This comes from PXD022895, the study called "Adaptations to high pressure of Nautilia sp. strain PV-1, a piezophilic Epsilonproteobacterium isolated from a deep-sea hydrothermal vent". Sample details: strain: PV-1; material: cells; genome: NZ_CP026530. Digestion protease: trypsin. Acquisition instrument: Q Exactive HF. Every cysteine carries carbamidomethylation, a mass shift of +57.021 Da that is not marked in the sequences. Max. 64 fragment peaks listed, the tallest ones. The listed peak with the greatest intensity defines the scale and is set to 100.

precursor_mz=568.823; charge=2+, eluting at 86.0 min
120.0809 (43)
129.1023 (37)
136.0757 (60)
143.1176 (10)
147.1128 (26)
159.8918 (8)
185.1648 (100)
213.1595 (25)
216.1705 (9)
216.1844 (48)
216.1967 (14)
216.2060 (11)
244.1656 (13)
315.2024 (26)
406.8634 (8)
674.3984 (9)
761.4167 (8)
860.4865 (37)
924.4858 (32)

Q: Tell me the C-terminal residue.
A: K (lysine).

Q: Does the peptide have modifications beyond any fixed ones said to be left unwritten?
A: The answer is yes: oxidation on M5.

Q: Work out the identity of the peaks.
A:
147.1128 → y1
244.1656 → y2
315.2024 → y3
761.4167 → y7
924.4858 → y8
213.1595 → b2
129.1023 → y1-18
860.4865 → y8-64
185.1648 → a2
136.0757 → Imm-Y

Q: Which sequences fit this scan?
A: VIYSM[+15.9949]LVAPK (confidence 0.99)